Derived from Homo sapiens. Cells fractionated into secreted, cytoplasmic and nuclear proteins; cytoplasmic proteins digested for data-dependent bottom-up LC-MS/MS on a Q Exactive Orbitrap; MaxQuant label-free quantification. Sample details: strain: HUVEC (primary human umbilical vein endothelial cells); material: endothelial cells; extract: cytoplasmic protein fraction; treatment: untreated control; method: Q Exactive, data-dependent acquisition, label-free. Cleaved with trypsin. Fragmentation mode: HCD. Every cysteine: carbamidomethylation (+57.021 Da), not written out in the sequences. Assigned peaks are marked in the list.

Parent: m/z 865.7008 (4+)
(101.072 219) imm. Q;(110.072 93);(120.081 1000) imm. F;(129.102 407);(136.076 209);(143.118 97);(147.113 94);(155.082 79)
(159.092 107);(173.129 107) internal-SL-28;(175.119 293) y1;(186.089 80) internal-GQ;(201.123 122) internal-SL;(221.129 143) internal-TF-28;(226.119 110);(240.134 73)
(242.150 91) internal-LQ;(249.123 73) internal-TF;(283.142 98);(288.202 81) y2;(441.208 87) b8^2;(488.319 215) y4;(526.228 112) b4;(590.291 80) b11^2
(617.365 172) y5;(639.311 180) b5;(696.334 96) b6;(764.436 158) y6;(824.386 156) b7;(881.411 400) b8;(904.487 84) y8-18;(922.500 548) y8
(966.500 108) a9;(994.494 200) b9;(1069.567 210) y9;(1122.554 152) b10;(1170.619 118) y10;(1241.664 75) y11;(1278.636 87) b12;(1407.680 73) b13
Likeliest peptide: (-17.03)-QREELGQGLQGVEQKVQSLQATFGTFESILR, probability 0.99
Monoisotopic mass: 3458.7794 Da
Bond coverage: 19 of 30
Source protein: Cytoskeleton-associated protein 4 (CKAP4, Q07065)
Residues: 147-177
Precursor neutral mass: 3458.774 Da